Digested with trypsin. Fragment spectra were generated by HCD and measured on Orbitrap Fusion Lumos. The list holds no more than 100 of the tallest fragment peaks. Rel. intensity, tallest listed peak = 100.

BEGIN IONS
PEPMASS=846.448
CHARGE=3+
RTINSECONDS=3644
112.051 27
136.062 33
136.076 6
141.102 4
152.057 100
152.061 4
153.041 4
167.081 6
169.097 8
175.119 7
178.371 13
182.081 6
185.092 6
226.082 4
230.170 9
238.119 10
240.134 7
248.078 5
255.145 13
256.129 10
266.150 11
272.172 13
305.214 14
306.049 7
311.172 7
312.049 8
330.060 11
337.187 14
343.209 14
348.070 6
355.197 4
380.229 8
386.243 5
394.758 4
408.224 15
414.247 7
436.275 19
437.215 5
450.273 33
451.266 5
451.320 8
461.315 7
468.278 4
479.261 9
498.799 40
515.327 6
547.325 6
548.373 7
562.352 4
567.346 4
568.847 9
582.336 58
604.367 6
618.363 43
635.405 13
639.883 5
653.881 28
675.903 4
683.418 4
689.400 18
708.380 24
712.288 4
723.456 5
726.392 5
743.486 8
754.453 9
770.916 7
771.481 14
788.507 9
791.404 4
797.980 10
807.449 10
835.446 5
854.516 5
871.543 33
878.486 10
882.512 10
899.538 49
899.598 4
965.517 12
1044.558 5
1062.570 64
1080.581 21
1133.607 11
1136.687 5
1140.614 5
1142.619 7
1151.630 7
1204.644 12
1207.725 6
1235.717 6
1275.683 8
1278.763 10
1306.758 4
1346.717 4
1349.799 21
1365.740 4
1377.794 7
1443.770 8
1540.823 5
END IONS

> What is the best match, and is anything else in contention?
(+304.21)-RAPAAQPPAAAAPSAVGS(+79.97)PAAAPR
Posterior probability: 99%

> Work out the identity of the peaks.
int. AP-CO at 141.102; int. PS-H2O at 167.081; int. AP at 169.097; y1 at 175.119; int. PS at 185.092; int. APS-H2O at 238.119; int. APA at 240.134; y2-NH3 at 255.145; int. APS at 256.129; int. PPA at 266.150; y2 at 272.172; intact tag at 305.214; int. APAA at 311.172; int. PPAA at 337.187; y3 at 343.209; int. PSAV at 355.197; b5 2+ at 386.243; int. PPAAA at 408.224; y4 at 414.247; b6 2+ at 450.273; b1 at 461.315; int. PPAAAA at 479.261; b7 2+ at 498.799; b2-NH3 at 515.327; b8 2+ at 547.325; y6 at 582.336; b10 2+ at 618.363; b11 2+ at 653.881; b4-NH3 at 683.418; b12 2+ at 689.400; y8-H3PO4 at 708.380; a5 at 743.486; b5-NH3 at 754.453; y18-H3PO4 2+ at 770.916; b5 at 771.481; y9-H3PO4 at 807.449; a6 at 871.543; y10-H3PO4 at 878.486; b6-NH3 at 882.512; b6 at 899.538; y11-H3PO4 at 965.517; y14-H3PO4 at 1204.644; a10 at 1207.725; b10 at 1235.717; y15-H3PO4 at 1275.683; a11 at 1278.763; b11 at 1306.758; y16-H3PO4 at 1346.717; a12 at 1349.799; b12 at 1377.794; y17-H3PO4 at 1443.770; y18-H3PO4 at 1540.823